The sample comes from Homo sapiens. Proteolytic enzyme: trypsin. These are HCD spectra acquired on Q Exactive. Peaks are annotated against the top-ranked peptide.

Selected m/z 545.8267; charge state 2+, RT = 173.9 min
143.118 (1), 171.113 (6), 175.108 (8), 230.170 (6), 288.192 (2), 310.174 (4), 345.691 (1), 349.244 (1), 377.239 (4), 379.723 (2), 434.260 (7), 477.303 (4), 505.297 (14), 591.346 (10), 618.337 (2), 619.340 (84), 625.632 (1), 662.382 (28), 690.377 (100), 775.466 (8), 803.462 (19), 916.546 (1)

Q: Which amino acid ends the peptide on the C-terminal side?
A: Valine, written V.

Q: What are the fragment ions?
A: 143.118 [int(LG-CO)], 171.113 [int(LG)], 175.108 [y2], 230.170 [tag ion], 288.192 [y3], 349.244 [a1], 377.239 [b1], 434.260 [b2], 477.303 [a3], 505.297 [b3], 591.346 [a4], 619.340 [b4], 662.382 [a5], 690.377 [b5], 775.466 [a6], 803.462 [b6], 916.546 [b7]

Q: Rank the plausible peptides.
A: (tmt)-FGANAILGV
ID confidence: almost certain
Alternatives: none

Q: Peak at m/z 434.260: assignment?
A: The peak at m/z 434.260 is b2: the first 2 residues (FG), charge 1+.

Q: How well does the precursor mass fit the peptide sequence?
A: The error is +0.3 ppm relative to the theoretical m/z of 545.8265.